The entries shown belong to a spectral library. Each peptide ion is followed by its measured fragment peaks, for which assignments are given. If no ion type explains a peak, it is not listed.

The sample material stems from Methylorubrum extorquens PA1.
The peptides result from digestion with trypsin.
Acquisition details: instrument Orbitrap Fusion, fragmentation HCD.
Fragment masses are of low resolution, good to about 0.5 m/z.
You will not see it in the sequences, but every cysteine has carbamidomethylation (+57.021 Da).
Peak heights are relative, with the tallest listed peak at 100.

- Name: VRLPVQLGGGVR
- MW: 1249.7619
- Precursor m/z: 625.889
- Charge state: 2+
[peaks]
m/z=157.2 | ab=71 | annotation=y1-H2O; m/z=175.1 | ab=67 | annotation=y1; m/z=239.0 | ab=41 | annotation=b2-NH3; m/z=256.1 | ab=31 | annotation=b2; m/z=274.5 | ab=50 | annotation=y2; m/z=371.1 | ab=32 | annotation=y4-NH3; m/z=460.9 | ab=55 | annotation=b9++; m/z=498.6 | ab=74 | annotation=y10++; m/z=565.4 | ab=36 | annotation=b5; m/z=576.4 | ab=75 | annotation=y11++
m/z=882.6 | ab=100 | annotation=y9; m/z=883.6 | ab=47 | annotation=y9 isotope; m/z=995.6 | ab=84 | annotation=y10; m/z=996.6 | ab=46 | annotation=y10 isotope
END
Match probability: 0.99

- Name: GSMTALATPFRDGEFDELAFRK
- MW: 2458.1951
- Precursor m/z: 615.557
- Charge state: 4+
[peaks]
m/z=145.1 | ab=8 | annotation=b2; m/z=286.1 | ab=13 | annotation=y2-NH3; m/z=450.3 | ab=10 | annotation=y3; m/z=521.4 | ab=27 | annotation=y4; m/z=576.4 | ab=26 | annotation=y14+++; m/z=610.3 | ab=38 | annotation=y15+++; m/z=634.1 | ab=34 | annotation=y16+++ or y5; m/z=671.6 | ab=35 | annotation=y17+++; m/z=695.2 | ab=28 | annotation=y18+++; m/z=729.1 | ab=20 | annotation=y19+++
m/z=864.2 | ab=100 | annotation=y14++; m/z=878.5 | ab=8 | annotation=y7; m/z=914.8 | ab=36 | annotation=y15++; m/z=950.3 | ab=69 | annotation=y16++; m/z=1006.9 | ab=18 | annotation=y17++
END
Match probability: 0.99